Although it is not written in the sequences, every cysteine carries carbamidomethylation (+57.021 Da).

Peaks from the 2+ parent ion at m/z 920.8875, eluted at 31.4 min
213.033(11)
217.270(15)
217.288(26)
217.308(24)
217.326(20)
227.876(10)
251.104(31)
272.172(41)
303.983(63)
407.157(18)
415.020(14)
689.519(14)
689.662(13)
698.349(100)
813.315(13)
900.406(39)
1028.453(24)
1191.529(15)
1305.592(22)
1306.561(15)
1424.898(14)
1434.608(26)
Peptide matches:
1) DYQENYQSDPEAEPR, 0.99
PTMs: none; Formula: C77H109N21O32; Explained intensity: 58%; Backbone bonds with an ion: 7 of 14; From protein: Y-box-binding protein 1 (ybx1, B5DE31); Residues whose order the peaks leave open: D1-Q3, S8-D9, P10-E13, P14-R15
Labelled peaks:
a2+: 251.10
y2+: 272.17
b3+: 407.16
y6+: 698.35
b6+: 813.32
y8+: 900.41
y9+: 1028.45
y10+: 1191.53
y11+: 1305.59
y12+: 1434.61

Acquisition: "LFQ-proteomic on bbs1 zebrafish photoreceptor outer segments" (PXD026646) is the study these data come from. Origin (species): Danio rerio. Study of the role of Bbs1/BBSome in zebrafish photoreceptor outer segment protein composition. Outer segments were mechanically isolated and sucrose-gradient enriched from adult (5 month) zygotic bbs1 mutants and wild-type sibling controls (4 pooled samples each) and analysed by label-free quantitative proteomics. Conditions of this sample: material: photoreceptor outer segments (retina); genotype: bbs1 knockout; time: adult, 5 months; extract: sucrose gradient enriched outer segments. Peptides were produced with trypsin as the protease. Setup: Q Exactive HF, HCD.